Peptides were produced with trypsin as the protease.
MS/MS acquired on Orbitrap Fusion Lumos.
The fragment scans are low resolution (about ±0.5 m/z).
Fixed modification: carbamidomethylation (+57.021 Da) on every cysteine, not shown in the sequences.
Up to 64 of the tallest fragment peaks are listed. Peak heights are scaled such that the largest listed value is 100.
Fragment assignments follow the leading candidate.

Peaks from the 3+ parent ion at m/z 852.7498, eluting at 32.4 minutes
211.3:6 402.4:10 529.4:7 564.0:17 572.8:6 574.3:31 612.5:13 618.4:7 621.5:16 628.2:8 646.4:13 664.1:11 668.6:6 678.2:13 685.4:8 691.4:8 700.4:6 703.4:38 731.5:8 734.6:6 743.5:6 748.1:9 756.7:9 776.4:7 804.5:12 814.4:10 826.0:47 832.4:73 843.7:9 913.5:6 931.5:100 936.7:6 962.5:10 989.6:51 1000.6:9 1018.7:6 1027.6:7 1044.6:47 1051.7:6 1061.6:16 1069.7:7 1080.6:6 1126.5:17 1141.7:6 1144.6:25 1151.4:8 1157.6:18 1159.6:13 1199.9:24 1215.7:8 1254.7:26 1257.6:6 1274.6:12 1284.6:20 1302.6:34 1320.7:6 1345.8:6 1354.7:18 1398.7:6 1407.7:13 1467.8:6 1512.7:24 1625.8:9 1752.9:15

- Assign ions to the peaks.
  402.4 = y3, 574.3 = y5, 628.2 = y11²⁺, 685.4 = y6-H2O, 703.4 = y6, 748.1 = b14-H2O²⁺, 756.7 = b14²⁺, 776.4 = a7, 804.5 = b7 or b15-H2O²⁺, 814.4 = y7-H2O, 832.4 = y7, 913.5 = y8-H2O, 931.5 = y8, 936.7 = y17-H2O²⁺, 1027.6 = y9-NH3, 1044.6 = y9, 1151.4 = y20²⁺, 1157.6 = y10, 1199.9 = y21²⁺, 1215.7 = b11, 1254.7 = y11, 1274.6 = a12, 1284.6 = b12-H2O, 1302.6 = b12, 1398.7 = y13, 1512.7 = b14, 1625.8 = b15, 1752.9 = y16

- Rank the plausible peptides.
  SAPYTFHPEQGSPLIVEEGDQVR [very high, 99%]

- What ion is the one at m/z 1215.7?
  It is b11 at m/z 1215.7: the first 11 residues (SAPYTFHPEQG), charge 1+.

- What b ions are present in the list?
  b11, b12, b14 and b15.

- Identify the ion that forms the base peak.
  m/z 931.5 is y8: the last 8 residues (VEEGDQVR), charge 1+.

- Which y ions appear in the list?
  y3, y5, y6, y7, y8, y9, y10, y11, y13, y16, y20 and y21.